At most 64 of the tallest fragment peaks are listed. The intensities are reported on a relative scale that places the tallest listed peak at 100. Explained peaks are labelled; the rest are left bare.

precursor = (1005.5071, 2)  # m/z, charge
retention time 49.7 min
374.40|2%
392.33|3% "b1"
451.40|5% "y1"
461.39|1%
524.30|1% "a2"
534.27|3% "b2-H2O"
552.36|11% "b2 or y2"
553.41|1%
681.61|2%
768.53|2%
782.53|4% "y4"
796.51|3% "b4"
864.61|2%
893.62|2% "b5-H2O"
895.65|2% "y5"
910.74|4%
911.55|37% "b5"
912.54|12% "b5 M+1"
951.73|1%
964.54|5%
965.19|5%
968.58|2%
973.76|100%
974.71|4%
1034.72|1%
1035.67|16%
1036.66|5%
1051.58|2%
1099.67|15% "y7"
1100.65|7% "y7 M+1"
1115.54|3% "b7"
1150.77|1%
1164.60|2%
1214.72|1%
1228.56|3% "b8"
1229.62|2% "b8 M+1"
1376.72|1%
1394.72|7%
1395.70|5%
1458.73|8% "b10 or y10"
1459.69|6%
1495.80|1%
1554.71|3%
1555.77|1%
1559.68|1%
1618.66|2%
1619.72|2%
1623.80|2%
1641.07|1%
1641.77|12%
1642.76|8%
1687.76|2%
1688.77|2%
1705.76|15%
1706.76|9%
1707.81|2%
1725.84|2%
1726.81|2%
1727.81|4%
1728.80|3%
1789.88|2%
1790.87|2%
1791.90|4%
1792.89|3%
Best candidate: (+304.21)-SC(+57.02)PFDGM(+15.99)ITETK(+304.21)
Conf.: 99%
Modifications: an iTRAQ 8-plex tag on the N-terminus, carbamidomethylation on C2, oxidation on M7 and an iTRAQ 8-plex tag on K12
Elemental formula: C72[13C]14H140N20[15N]2O28S2
Precursor mass error: -3.1 ppm
Neutral mass: 2009.000 Da
Peptide ends: one end was not made by the enzyme
Order not shown by the fragments: C2-F4, G6-M7, T9-T11

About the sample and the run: Sample origin: Rattus rattus. Sample details: material: INS-1E insulinoma cells; strain: INS-1E. Enzyme: trypsin. Spectra were recorded on LTQ Orbitrap Velos using CID fragmentation. MS2 resolution: low (0.5 m/z tolerance).